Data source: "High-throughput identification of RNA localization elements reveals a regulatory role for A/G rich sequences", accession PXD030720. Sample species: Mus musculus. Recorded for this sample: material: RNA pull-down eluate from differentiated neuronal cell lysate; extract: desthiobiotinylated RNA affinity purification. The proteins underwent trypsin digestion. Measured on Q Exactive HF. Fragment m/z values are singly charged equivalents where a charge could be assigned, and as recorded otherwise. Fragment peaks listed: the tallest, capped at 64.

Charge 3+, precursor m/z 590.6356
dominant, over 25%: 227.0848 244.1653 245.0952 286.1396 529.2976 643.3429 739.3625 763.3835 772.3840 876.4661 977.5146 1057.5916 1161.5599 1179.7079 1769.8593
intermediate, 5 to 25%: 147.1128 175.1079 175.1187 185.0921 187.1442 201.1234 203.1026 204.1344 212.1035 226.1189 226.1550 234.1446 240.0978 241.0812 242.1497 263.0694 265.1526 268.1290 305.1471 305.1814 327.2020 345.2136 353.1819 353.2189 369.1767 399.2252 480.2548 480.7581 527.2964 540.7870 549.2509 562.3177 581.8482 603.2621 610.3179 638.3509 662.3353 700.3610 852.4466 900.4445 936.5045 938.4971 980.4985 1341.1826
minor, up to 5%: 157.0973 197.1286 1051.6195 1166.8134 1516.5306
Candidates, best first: {"EQLKEELQENPSTPK": "99%"}
Mods: none; Bonds covered: 8 of 14; Source protein: Serine/threonine-protein kinase TAO2 (Taok2, Q6ZQ29); Location: 599-613; Species: Mus musculus; Observed mass: 1768.885 Da; Residues whose order the peaks leave open: E1-L3, K4-L7, P11-S12
Ion assignments: 147.1128 [y1], 226.1550 [y2-18], 240.0978 [b2-18], 241.0812 [b2-17], 244.1653 [y2], 265.1526 [y5^2], 268.1290 [internal PST-18], 286.1396 [internal PST], 327.2020 [y3-18], 345.2136 [y3], 353.1819 [b3-18], 529.2976 [y5], 610.3179 [b5-18], 643.3429 [y6], 700.3610 [y12^2], 739.3625 [b6-18], 772.3840 [y7], 852.4466 [b7-18], 900.4445 [y8], 980.4985 [b8-18]